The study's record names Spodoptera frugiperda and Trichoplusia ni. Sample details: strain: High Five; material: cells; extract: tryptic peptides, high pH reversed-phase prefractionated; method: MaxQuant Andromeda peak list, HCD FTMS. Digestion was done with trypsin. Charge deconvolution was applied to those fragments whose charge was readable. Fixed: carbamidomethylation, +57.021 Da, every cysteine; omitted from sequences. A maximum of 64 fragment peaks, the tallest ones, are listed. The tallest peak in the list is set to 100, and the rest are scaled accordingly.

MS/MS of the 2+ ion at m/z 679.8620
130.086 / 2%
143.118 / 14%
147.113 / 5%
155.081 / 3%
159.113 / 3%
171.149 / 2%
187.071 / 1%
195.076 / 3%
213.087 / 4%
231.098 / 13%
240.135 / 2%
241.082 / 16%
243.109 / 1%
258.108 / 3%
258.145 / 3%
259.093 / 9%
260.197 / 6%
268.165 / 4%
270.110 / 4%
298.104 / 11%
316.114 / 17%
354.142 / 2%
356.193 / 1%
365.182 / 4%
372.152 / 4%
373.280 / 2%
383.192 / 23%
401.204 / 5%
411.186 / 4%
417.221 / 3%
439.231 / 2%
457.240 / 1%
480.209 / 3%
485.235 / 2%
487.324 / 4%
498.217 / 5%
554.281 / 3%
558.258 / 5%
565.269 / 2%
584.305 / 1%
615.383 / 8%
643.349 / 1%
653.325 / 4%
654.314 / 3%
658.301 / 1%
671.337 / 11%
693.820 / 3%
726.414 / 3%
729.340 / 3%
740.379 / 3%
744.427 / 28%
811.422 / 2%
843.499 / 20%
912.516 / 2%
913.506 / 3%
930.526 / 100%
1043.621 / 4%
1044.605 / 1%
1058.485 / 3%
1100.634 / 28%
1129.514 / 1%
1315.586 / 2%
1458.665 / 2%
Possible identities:
* EEGISVEQNIIK [confident]
Modifications: none | Chemical formula: C58H99N15O22 | Monoisotopic mass: 1357.7089 Da | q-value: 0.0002 | From protein: Nesprin-1-like isoform X1 (LOC113497210, A0A7E5VVT2) | Residues: 11319-11330 | Neutral mass: 1357.709 Da | Residues the ladder does not order: none
Annotation: 930.53: y8; 1100.63: y10; 744.43: y6; 843.50: y7; 316.11: b3; 241.08: b2-H2O; 231.10: a2; 298.10: b3-H2O; 259.09: b2; 615.38: y5; 260.20: y2; 147.11: y1; 498.22: b5-H2O; 411.19: b4-H2O; 487.32: y4; 372.15: internal-EQN; 258.11: internal-EQ; 258.15: internal-GIS; 726.41: y6-H2O; 913.51: y8-NH3; 485.24: internal-EQNI; 373.28: y3; 240.14: internal-GIS-H2O; 912.52: y8-H2O; 354.14: internal-EQN-H2O; 130.09: y1-NH3; 356.19: internal-QNI; 187.07: internal-EG; 243.11: internal-QN